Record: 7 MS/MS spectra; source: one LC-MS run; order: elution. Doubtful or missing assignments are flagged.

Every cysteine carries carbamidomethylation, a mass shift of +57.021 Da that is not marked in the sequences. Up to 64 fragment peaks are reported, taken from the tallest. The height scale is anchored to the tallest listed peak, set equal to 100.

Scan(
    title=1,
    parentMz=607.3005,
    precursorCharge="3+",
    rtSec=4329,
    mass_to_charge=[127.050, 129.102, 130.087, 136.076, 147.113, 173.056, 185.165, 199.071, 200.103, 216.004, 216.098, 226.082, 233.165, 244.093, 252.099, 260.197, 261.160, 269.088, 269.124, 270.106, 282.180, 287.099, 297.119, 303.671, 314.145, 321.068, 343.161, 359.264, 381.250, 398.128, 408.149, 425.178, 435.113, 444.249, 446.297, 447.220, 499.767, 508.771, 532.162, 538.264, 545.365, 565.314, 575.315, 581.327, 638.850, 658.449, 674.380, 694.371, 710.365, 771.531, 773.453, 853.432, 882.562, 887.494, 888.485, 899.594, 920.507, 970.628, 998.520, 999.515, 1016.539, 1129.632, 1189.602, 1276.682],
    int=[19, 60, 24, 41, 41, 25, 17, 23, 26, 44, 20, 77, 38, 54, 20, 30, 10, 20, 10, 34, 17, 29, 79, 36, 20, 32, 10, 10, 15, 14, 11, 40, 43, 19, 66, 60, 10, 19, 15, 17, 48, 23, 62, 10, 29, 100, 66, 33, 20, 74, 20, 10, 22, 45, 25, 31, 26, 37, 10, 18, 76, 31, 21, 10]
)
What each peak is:
147.11 y1
447.22 y4
575.32 y5
674.38 y6
773.45 y7
887.49 y8
444.25 y8++
1016.54 y9
508.77 y9++
1129.63 y10
565.31 y10++
1276.68 y11
638.85 y11++
173.06 b2
287.10 b3
129.10 y1-H2O
130.09 y1-NH3
998.52 y9-H2O
999.52 y9-NH3
499.77 y9-H2O++
694.37 y12-NH3++
269.09 b3-H2O
398.13 b4-H2O
343.16 ENV internal
Peptide call: N(+0.98)GNEQFIENVVKGNEK - 0.95

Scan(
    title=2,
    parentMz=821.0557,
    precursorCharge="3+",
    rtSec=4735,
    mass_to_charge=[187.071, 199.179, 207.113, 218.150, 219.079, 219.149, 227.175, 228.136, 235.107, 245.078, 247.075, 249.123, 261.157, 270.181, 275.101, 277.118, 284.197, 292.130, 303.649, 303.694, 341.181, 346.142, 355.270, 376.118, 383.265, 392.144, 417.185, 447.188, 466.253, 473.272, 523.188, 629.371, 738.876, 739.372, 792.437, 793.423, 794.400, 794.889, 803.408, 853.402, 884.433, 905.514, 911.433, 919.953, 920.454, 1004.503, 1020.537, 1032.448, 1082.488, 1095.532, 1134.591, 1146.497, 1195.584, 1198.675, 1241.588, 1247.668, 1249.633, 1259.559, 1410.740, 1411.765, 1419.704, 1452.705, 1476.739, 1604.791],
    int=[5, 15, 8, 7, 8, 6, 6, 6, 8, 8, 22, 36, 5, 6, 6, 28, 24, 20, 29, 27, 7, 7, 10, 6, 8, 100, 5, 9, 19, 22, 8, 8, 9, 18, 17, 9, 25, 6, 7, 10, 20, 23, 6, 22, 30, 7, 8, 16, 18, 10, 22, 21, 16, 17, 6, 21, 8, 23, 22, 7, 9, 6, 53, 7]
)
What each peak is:
218.15 y2
473.27 y5
629.37 y6
792.44 y7
905.51 y8
1020.54 y9
1134.59 y10
1247.67 y11
1419.70 y13
1476.74 y14
738.88 y14++
1604.79 y15
884.43 y16++
919.95 y17++
277.12 b2
392.14 b3
523.19 b4
228.14 y5-H2O++
794.40 y15-NH3++
911.43 y17-NH3++
249.12 a2
207.11 AY-CO internal
219.08 DM-CO internal
235.11 AY internal
245.08 ED internal
247.08 DM internal
292.13 YQ internal
346.14 DMV internal
376.12 EDM internal
739.37 y14++ M+1
920.45 y17++ M+1
Peptide call: FEDMVAYQGGDLNDLYRPSAAK at M+1 - 0.99

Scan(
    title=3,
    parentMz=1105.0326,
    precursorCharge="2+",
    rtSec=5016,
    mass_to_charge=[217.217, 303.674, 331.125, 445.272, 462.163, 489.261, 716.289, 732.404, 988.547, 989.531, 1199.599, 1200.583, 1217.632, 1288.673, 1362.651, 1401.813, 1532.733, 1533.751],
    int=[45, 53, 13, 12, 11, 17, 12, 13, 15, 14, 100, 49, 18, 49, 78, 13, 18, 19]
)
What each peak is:
489.26 y4
1199.60 y10
1362.65 y11
1532.73 y13
716.29 b7-NH3
331.13 TDN internal
462.16 TDNM internal
Peptide call: ITDNMTGIYPSYYTVENVK at M+1 - 0.55

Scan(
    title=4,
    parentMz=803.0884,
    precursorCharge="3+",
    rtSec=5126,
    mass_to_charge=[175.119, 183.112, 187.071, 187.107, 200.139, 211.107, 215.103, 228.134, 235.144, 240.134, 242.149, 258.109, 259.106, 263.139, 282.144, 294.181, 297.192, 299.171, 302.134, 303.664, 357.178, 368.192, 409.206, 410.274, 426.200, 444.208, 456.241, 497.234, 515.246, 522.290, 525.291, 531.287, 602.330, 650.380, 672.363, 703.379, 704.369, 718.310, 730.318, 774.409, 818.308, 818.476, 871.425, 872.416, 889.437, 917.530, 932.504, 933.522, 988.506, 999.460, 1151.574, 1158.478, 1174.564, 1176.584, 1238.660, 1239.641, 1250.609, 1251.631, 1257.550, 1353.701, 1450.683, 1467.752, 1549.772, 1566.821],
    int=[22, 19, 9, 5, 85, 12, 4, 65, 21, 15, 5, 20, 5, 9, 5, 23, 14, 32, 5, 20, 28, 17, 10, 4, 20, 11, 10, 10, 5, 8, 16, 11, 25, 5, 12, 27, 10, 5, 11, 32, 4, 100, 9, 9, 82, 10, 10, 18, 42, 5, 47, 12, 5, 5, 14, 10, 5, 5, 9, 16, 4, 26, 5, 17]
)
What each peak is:
294.18 y2
409.21 y3
522.29 y4
650.38 y5
818.48 y7
917.53 y8
1238.66 y11
1353.70 y12
1467.75 y13
1566.82 y14
228.13 b2
299.17 b3
1549.77 y14-NH3
211.11 b2-NH3
282.14 b3-NH3
368.19 b4-H2O
1151.57 b12-H2O
200.14 a2
187.07 DA internal
187.11 SV internal
215.10 VD internal
242.15 AAV internal
258.11 DAA internal
297.19 PAK internal
302.13 SVD internal
357.18 VDAA internal
410.27 PAKI internal
Peptide call: NLASVDAAVVNN(+0.98)SYAVPAKIDFK - 0.95

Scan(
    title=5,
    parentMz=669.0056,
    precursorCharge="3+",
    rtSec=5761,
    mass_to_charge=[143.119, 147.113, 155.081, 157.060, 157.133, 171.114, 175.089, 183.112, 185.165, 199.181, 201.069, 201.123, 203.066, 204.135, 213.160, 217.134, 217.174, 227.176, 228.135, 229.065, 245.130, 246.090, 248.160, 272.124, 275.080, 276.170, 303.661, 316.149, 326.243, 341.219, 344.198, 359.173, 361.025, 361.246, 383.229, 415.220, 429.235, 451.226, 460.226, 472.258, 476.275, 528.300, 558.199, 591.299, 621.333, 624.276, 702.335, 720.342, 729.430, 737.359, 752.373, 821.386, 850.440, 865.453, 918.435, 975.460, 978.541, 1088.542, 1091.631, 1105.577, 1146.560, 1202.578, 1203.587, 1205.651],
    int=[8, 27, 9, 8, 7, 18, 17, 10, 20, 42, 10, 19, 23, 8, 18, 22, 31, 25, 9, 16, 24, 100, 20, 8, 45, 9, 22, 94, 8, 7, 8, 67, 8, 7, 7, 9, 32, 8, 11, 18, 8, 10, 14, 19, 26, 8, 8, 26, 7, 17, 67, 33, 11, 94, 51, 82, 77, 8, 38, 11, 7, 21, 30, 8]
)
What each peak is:
147.11 y1
248.16 y2
361.25 y3
476.28 y4
591.30 y5
720.34 y6
821.39 y7
918.44 y8
975.46 y9
1088.54 y10
1202.58 y12
203.07 b2
316.15 b3
429.24 b4
528.30 b5
702.34 y6-H2O
228.14 GGL internal
275.08 CGG internal
326.24 LIV internal
1203.59 y12 M+1
Peptide call: SDLIVLCGGLGPTEDDLTK at M+2 - 0.99

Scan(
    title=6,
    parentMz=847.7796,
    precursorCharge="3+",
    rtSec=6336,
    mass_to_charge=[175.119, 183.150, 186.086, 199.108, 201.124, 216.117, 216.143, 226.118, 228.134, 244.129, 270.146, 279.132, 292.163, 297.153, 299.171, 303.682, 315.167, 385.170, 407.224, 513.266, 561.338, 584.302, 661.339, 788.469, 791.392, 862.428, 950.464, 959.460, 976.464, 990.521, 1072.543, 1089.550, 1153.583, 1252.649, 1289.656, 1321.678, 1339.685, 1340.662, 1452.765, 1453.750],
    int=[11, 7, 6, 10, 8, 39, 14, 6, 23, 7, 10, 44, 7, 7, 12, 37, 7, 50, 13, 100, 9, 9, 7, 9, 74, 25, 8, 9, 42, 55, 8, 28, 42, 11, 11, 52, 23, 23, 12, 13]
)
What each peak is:
279.13 y2
407.22 y3
297.15 y5++
791.39 y7
862.43 y8
976.46 y9
1089.55 y10
1289.66 y12
292.16 b2
561.34 b5
788.47 b7
990.52 b9
1153.58 b10
1252.65 b11
1339.69 b12
1452.77 b13
216.12 b4-NH3++
1321.68 b12-H2O
661.34 b12-H2O++
186.09 NA internal
199.11 PT internal
201.12 LS internal
228.13 LN internal
244.13 DK internal
299.17 INA internal
315.17 NLS internal
385.17 PTAD internal
513.27 PTADK internal
Peptide call: KYVGLNLSDYVSIINAPTADKPY - 0.99

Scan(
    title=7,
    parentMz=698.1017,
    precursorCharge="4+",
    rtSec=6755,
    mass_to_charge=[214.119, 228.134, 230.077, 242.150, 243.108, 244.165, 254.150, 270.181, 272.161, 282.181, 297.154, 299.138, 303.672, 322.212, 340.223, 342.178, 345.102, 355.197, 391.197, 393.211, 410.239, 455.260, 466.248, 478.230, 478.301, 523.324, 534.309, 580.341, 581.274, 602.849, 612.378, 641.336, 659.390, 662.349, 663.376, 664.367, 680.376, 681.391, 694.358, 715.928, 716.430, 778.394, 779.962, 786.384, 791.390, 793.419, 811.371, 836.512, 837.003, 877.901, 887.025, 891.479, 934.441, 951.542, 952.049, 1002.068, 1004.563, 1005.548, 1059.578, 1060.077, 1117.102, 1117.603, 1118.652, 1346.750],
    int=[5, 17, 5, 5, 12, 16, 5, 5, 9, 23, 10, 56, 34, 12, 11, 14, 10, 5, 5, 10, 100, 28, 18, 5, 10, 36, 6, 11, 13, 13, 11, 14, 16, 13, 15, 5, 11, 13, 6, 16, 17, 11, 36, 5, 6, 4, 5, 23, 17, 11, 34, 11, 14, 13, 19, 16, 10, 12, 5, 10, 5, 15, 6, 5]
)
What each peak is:
612.38 y5
534.31 y9++
602.85 y10++
659.39 y11++
715.93 y12++
779.96 y13++
836.51 y14++
887.03 y15++
951.54 y16++
1002.07 y17++
1059.58 y18++
1117.10 y19++
355.20 y6-H2O++
299.14 a2
345.10 DND internal
716.43 y12++ M+1
952.05 y16++ M+1
1060.08 y18++ M+1
1117.60 y19++ M+1
Peptide call: YYDNDDTETLQILHAIRDNLPLR at M+1 - 0.85; or YYDN(+0.98)DDTETLQILHAIRDNLPLR - 0.10
Either deamidation, or the instrument picked a heavier isotope.

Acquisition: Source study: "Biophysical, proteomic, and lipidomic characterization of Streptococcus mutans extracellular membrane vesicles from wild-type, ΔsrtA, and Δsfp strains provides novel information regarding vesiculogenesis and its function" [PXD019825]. The sample was taken from Streptococcus mutans serotype C. Experimental condition: material: cytoplasmic membrane; medium: Terleckyj defined medium; genotype: wild type. The proteins were cleaved with trypsin. Note that the instrument was Q Exactive HF.